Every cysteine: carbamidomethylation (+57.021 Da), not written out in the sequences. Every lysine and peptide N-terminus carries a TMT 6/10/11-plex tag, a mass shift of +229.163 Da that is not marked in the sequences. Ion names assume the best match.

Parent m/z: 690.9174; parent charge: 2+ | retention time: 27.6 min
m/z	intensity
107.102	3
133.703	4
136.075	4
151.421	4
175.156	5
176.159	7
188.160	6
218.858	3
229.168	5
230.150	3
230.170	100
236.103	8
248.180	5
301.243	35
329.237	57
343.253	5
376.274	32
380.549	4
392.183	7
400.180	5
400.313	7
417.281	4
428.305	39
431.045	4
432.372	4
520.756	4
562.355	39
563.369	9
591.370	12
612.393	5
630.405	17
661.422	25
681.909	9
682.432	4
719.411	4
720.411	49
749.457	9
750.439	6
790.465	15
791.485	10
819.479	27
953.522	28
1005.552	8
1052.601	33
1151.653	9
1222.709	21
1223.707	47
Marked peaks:
ion	m/z
y1 +K	376.274
y2 +W	562.355
y3 +V	661.422
y4 +E	790.465
y5 +Y	953.522
y6 +V	1052.601
b1 +V	329.237
b2 +V	428.305
b3 +Y	591.370
b4 +E	720.411
b5 +V	819.479
b6 +W	1005.552
a1	301.243
a2	400.313
a3	563.369
a5	791.485
p-H2O++	681.909
internal VYE	392.183
imm. Y	136.075
intact tag	230.170
First choice: VVYEVWK, high
Modifications: only the fixed ones | Elemental formula: C62[13C]8H107N11[15N]2O15 | Mass error: -1.2 ppm | Explained intensity: 73% | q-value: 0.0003 | Protein's organism: Gallus gallus | Order not fixed by the main ion series: none

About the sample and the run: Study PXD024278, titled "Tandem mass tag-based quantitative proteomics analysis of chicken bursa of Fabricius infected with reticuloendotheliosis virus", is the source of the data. Taxonomy: Gallus gallus. The sample: strain: specific-pathogen-free chicken; material: bursa of Fabricius; fraction: 8. Digestion enzyme: trypsin. MS/MS on Q Exactive Plus, fragmentation by HCD.